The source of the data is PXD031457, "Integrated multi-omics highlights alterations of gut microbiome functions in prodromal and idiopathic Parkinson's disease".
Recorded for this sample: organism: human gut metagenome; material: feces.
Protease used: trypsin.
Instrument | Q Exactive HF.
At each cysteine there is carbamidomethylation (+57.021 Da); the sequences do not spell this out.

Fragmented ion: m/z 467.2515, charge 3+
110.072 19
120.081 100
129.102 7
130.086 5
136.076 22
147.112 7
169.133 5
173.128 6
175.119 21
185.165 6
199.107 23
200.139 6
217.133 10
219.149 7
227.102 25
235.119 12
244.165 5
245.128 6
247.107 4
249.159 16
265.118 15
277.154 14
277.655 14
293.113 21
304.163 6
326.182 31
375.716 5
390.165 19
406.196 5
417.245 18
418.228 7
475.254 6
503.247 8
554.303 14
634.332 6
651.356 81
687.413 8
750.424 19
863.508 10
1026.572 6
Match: FPEYIVPHIER
Confidence in the match: confident
Modifications: none; Calculated mass: 1398.7296 Da; Explained intensity: 89%; Backbone bonds with an ion: 10 of 10; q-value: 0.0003; Precursor neutral mass: 1398.733 Da; Stretches of unproven order: none
Ions assigned: 110.072 -> imm H, 120.081 -> imm F, 136.076 -> imm Y, 175.119 -> y1, 199.107 -> internal-PE-CO, 217.133 -> a2, 227.102 -> internal-PE, 235.119 -> internal-PH, 245.128 -> b2, 249.159 -> internal-YI-CO, 265.118 -> internal-EY-CO, 277.154 -> internal-YI, 277.655 -> y4 2+, 293.113 -> internal-EY, 304.163 -> y2, 326.182 -> y5 2+, 375.716 -> y6 2+, 390.165 -> internal-PEY, 406.196 -> internal-EYI, 417.245 -> y3, 418.228 -> y10 3+, 503.247 -> internal-PEYI, 554.303 -> y4, 634.332 -> y5-NH3, 651.356 -> y5, 750.424 -> y6, 863.508 -> y7, 1026.572 -> y8